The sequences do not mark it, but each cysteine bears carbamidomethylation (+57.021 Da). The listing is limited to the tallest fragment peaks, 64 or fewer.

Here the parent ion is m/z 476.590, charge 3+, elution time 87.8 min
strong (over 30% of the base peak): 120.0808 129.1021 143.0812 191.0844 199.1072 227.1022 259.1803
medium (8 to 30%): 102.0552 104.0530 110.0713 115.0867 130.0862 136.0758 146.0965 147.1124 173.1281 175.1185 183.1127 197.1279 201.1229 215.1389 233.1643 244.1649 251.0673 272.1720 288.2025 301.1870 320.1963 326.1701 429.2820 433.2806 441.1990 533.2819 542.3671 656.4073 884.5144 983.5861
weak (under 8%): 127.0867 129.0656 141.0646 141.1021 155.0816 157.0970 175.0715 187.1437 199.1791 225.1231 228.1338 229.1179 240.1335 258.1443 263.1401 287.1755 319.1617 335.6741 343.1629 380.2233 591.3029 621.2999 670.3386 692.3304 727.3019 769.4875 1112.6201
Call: SMPEVDLNLKGPK
Estimated confidence: 0.99
Molecular formula: C62H106N16O20S; Intensity explained: 33%; Bond coverage: 10 of 12; Protein: Neuroblast differentiation-associated protein AHNAK (AHNAK, Q09666); Species: Homo sapiens; Precursor neutral mass: 1426.748 Da; Residues the ladder does not order: S1-P3
Peak labels: 102.0552: imm(E); 104.0530: imm(M); 129.1021: y(1)-H2O; 130.0862: y(1)-NH3; 147.1124: y(1); 191.0844: a(2); 244.1649: y(2); 301.1870: y(3); 320.1963: y(6)-NH3++; 326.1701: PEV internal; 343.1629: DLN internal; 429.2820: y(4); 441.1990: PEVD internal; 542.3671: y(5); 656.4073: y(6); 769.4875: y(7); 884.5144: y(8); 983.5861: y(9); 1112.6201: y(10)

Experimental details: The sample originates from Homo sapiens. The sample: material: colon mucosa biopsy; clinical group: rheumatoid arthritis, gastrointestinal healthy; method: label-free LC-MS/MS, Q Exactive Plus, positive DDA. Which fragmentation method? HCD.